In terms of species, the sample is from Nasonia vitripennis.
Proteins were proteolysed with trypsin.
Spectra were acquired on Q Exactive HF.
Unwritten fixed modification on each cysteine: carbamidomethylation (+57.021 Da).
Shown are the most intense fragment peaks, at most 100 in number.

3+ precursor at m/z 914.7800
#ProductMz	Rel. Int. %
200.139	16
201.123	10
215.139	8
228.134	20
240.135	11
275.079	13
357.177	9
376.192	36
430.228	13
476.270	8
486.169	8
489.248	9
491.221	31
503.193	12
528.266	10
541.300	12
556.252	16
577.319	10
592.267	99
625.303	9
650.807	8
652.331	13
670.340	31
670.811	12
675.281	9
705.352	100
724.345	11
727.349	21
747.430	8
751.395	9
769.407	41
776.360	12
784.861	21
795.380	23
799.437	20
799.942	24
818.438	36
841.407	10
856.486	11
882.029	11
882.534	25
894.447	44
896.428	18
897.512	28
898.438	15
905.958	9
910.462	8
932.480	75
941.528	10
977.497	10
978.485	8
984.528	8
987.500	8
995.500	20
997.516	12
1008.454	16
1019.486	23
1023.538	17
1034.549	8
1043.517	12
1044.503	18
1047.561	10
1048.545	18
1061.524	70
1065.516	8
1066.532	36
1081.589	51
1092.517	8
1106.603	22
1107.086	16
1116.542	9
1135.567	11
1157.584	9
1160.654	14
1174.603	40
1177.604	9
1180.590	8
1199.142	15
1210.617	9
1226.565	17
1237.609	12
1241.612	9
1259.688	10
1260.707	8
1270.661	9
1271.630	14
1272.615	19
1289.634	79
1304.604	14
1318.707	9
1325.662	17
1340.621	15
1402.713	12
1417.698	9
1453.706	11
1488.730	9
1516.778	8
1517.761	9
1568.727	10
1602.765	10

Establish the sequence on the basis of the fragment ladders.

The neutral mass of the precursor (m/z 914.7800, 3+) is 2741.318 Da.

y series, reading in from the C-terminus, initial value water plus a proton (19.018):
y? 376.192: +357.174 = a gap, not read here
y? 491.221: +115.029 = D
y? 592.267: +101.046 = T
y? 705.352: +113.085 = L/I
y? 818.438: +113.086 = L/I
y? 932.480: +114.042 = N
y? 1061.524: +129.044 = E
y? 1174.603: +113.079 = L/I
y? 1289.634: +115.031 = D
y? 1402.713: +113.079 = L/I
Subtracting the last y ion from MH+: 1339.61 = a gap, not read here

b series, N-terminal residue first, counted from a proton (1.007):
b? 556.252: +555.245 = a gap, not read here
b? 724.345: +168.093 = possibly A + P
b? 795.380: +71.035 = A
b? 894.447: +99.067 = V
b? 995.500: +101.053 = T
b? 1066.532: +71.032 = A
b? 1226.565: +160.033 = C(+57.02)
b? 1340.621: +114.056 = N
b? 1453.706: +113.085 = L/I
b? 1568.727: +115.021 = D

Reading, N- to C-terminus: <gap 555.245><gap 168.093>AVTACNLDLENLLTD<gap 357.174> (unresolved stretches are given as masses). Leu and Ile weigh the same, so both are written L.

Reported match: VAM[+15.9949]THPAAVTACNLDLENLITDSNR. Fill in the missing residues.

Gap 555.245 -> VAM[+15.9949]TH (555.248)
Gap 168.093 -> PA (168.090)
Gap 357.174 -> SNR (357.176)
Its calculated mass is 2741.311 Da, and the precursor gives 2741.318.

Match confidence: near certain, 99%
Fragment assignments: internal VT = 201.123, internal IT = 215.139, internal PAA = 240.135, internal CN = 275.079, internal LEN = 357.177, y3 = 376.192, b10-H2O²⁺ = 489.248, y4 = 491.221, internal CNLD = 503.193, b5 = 556.252, y5 = 592.267, b13²⁺ = 670.811, y6 = 705.352, b7 = 724.345, b14²⁺ = 727.349, b15-NH3²⁺ = 776.360, b15²⁺ = 784.861, b8 = 795.380, y7 = 818.438, b16²⁺ = 841.407, b9 = 894.447, y8 = 932.480, b10-H2O = 977.497, b10 = 995.500, b19²⁺ = 1019.486, y9-H2O = 1043.517, y9-NH3 = 1044.503, y9 = 1061.524, b11 = 1066.532, y10-NH3 = 1157.584, y10 = 1174.603, b12 = 1226.565, y11-H2O = 1271.630, y11-NH3 = 1272.615, y11 = 1289.634, b13 = 1340.621, y12 = 1402.713, b14 = 1453.706, y13 = 1516.778, b15 = 1568.727
Probable second peptide in the scan: NINYDEPPLEEELVR (2+, m/z 915.45): b2 = 228.134, y9 = 1081.589, y11 = 1325.662, y12 = 1488.730, y13 = 1602.765